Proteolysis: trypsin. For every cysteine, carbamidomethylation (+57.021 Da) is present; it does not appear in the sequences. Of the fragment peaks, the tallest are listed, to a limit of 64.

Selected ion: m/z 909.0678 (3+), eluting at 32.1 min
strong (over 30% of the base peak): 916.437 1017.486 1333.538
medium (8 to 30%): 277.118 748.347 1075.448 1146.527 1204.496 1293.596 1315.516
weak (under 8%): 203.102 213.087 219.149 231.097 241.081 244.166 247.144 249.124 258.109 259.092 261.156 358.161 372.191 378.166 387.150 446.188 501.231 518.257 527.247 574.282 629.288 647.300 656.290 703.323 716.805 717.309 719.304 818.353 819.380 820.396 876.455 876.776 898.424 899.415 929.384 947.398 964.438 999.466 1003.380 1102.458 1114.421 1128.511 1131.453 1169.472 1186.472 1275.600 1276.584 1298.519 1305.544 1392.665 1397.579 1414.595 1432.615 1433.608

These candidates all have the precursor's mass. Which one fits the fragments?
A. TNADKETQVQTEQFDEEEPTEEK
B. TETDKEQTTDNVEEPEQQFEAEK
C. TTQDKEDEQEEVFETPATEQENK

Select C (TTQDKEDEQEEVFETPATEQENK). Totals of matched b and y ions: 1 for A, 1 for B and 21 for C.

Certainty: near certain, 99%
Annotated peaks:
  203.102 b2
  213.087 int ET-H2O
  219.149 int VF-CO
  231.097 int ET
  241.081 int EE-H2O
  247.144 int VF
  249.124 int FE-CO
  258.109 int EQ
  259.092 int EE
  261.156 y2
  277.118 int FE
  358.161 int EEV
  372.191 y3-H2O
  378.166 int FET
  387.150 int EQE
  446.188 b4
  501.231 y4-NH3
  518.257 y4
  527.247 int PATEQ
  574.282 b5
  629.288 y5-H2O
  647.300 y5
  656.290 int PATEQE
  703.323 b6
  716.805 b12(2+)
  748.347 y6
  818.353 b7
  819.380 y7
  898.424 y8-H2O
  899.415 y8-NH3
  916.437 y8
  929.384 b8-H2O
  947.398 b8
  999.466 y9-H2O
  1017.486 y9
  1075.448 b9
  1128.511 y10-H2O
  1146.527 y10
  1204.496 b10
  1293.596 y11
  1305.544 a11
  1333.538 b11
  1392.665 y12
  1414.595 b12-H2O
  1432.615 b12
  1433.608 b12 M+1